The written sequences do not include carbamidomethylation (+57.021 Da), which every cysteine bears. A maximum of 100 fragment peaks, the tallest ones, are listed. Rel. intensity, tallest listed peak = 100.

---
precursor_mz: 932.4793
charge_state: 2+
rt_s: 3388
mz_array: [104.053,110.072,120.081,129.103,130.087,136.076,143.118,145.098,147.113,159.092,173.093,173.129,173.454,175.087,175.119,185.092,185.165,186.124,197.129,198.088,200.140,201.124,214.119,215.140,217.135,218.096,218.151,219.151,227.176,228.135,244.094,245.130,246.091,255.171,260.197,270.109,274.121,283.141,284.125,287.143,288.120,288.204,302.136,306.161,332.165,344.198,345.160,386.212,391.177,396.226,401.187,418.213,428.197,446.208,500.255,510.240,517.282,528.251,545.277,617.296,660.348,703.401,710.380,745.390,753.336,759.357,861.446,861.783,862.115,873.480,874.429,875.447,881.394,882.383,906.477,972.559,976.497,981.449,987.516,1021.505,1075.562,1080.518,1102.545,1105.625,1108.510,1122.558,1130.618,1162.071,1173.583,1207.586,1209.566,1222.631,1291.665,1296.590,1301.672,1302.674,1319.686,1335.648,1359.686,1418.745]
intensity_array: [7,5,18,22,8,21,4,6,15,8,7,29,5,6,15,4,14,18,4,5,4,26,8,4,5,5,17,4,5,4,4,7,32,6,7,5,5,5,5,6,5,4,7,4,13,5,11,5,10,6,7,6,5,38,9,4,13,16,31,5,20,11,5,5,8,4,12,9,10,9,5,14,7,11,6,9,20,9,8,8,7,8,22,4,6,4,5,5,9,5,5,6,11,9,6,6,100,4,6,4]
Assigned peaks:
y1 +K: 147.113
y2 +A: 218.151
y6: 703.401
y8 +GN[+0.9840]: 875.447
y9 +T: 976.497
y10 +V: 1075.562
y11 +F: 1222.631
y12 +P: 1319.686
y12++: 660.348
y13 +V: 1418.745
b2 +SL: 201.124
b3 +M: 332.165
b4 +N: 446.208
b5 +V: 545.277
y1-H2O: 129.103
y1-NH3: 130.087
y2-H2O: 200.140
y12-H2O: 1301.672
b4-H2O: 428.197
b5-NH3: 528.251
a2: 173.129
a4: 418.213
a5: 517.282
internal NV-CO: 186.124
internal VP: 197.129
internal NV: 214.119
internal PF-CO: 217.135
internal MN-CO: 218.096
internal PF: 245.130
internal MN: 246.091
internal VPF: 344.198
internal MNV: 345.160
internal PFVTGN[+0.9840]: 617.296
imm. M: 104.053
imm. F: 120.081
y12-H2O M+1: 1302.674
Shortlist:
- SLMNVPFVTGN[+0.9840]KELDAK (confidence 95%)
Modified residues: deamidation on N11; Elemental formula: C82H134N20O27S; Theoretical neutral mass: 1862.9448 Da; Share of listed intensity explained: 56%; Precursor neutral mass: 1862.944 Da

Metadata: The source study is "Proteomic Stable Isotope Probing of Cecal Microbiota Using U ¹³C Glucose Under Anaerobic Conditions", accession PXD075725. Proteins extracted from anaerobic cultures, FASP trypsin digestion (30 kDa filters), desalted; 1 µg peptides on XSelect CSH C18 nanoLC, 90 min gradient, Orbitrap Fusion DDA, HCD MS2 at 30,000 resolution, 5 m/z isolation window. Digestion was done with trypsin. Instrument: Orbitrap Fusion Lumos, HCD.